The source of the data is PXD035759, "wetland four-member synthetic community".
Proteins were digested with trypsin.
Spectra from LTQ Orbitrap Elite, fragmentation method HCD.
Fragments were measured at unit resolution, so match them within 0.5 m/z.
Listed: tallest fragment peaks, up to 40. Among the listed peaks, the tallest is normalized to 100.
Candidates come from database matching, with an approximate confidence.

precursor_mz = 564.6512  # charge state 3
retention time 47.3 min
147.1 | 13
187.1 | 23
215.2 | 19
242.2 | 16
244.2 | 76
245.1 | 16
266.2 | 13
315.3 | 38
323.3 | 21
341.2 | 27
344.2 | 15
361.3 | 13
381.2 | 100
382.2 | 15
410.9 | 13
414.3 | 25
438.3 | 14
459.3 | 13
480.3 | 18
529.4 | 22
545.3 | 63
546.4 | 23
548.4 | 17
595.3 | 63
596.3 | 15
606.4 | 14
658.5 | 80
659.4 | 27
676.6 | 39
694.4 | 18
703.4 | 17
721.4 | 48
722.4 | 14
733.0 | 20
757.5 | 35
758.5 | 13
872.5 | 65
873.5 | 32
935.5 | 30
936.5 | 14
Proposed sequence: QIVPPADVDVIMVAPK
Reliability: firm
PTMs: none; Chemical formula: C77H130N18O22S; Error: -0.6 ppm; Cleavages seen: 13 of 15; Neutral mass: 1690.932 Da; Order not fixed by the main ion series: Q1-I2, P5-A6
Assignments: 147.1 y1, 244.2 y2, 315.3 y3, 414.3 y4, 545.3 y5, 658.5 y6, 757.5 y7, 872.5 y8, 676.6 y13 2+, 242.2 b2, 341.2 b3, 438.3 b4, 606.4 b6, 721.4 b7, 410.9 b8 2+, 935.5 b9, 323.3 b3-H2O, 703.4 b7-H2O, 459.3 b9-H2O 2+, 546.4 y5 13C, 659.4 y6 13C, 722.4 b7 13C, 758.5 y7 13C, 873.5 y8 13C, 936.5 b9 13C